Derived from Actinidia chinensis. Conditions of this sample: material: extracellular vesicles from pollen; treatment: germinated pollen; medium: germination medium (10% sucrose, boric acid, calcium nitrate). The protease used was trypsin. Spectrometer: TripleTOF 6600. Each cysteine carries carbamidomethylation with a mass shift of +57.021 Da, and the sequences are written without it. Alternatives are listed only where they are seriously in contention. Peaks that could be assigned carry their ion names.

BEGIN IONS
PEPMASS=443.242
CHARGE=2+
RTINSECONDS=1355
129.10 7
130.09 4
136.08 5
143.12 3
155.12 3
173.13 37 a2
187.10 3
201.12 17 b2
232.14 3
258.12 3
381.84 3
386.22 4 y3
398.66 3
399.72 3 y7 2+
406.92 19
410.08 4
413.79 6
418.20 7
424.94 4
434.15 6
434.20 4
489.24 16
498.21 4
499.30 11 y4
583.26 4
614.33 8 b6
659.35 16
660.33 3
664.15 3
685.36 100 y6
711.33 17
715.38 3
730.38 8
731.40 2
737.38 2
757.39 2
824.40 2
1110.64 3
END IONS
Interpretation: SIADLNPR
Confidence: 0.99
Modifications: none
Chemical formula: C37H64N12O13
Bond coverage: 5 of 7
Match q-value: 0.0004
Protein match: GMP synthase [glutamine-hydrolyzing] (CEY00_Acc20019, A0A2R6Q8E2)
Position in protein: 46-53
Residues whose order the peaks leave open: A3-D4, P7-R8